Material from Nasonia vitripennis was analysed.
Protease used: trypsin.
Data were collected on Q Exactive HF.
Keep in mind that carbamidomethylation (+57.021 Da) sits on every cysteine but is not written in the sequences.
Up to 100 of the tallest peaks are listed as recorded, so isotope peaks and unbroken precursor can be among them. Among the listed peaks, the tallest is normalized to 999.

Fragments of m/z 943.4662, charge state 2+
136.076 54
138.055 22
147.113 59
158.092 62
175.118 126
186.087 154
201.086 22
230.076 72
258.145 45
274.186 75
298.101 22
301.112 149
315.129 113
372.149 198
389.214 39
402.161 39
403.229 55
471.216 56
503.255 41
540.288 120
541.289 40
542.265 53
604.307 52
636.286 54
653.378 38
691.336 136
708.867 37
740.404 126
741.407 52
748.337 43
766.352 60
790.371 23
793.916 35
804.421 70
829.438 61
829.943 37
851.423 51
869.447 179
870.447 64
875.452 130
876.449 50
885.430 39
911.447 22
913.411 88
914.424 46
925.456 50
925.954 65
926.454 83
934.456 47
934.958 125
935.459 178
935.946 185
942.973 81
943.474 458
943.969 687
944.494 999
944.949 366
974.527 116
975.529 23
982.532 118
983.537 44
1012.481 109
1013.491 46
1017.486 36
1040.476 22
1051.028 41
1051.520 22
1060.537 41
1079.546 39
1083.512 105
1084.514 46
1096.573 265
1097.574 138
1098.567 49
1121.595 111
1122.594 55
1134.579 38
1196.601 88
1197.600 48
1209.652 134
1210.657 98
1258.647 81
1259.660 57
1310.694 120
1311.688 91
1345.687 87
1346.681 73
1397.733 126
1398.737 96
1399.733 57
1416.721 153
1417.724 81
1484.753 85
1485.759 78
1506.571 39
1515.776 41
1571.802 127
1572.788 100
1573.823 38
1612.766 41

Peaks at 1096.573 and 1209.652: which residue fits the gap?
With a residue mass of 113.084, leucine or isoleucine (L/I) matches the gap of 113.079.

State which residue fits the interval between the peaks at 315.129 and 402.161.
A residue mass of 87.032, that of serine (S), matches the observed gap of 87.032.

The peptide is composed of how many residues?
Peptide length = 17 residues.

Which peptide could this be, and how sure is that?
1) NAESSSTLNIESLHEVR, 99%

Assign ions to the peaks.
1096.573 is y9 | 869.447 is y7 | 935.459 is parent-NH3 2+ M+1 | 186.087 is b2 | 1097.574 is y9 M+1 | 1209.652 is y10 | 1571.802 is y14 | 175.118 is y1 | 740.404 is y6 | 1397.733 is y12 | 934.958 is parent-NH3 2+ | 1310.694 is y11 | 540.288 is y4 | 982.532 is y8 | 315.129 is b3 | 1210.657 is y10 M+1 | 1398.737 is y12 M+1 | 1311.688 is y11 M+1 | 1484.753 is y13 | 1485.759 is y13 M+1 | 274.186 is y2 | 870.447 is y7 M+1 | 158.092 is a2 | 1399.733 is y12 M+2 | 403.229 is y3 | 741.407 is y6 M+1 | 851.423 is y7-H2O | 934.456 is parent-H2O 2+ | 983.537 is y8 M+1 | 1612.766 is b15 | 541.289 is y4 M+1 | 1079.546 is y9-NH3 | 402.161 is b4 | 653.378 is y5 | 1017.486 is b10 | 298.101 is b3-NH3 | 201.086 is int. AE

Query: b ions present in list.
b2, b3, b4, b10 and b15.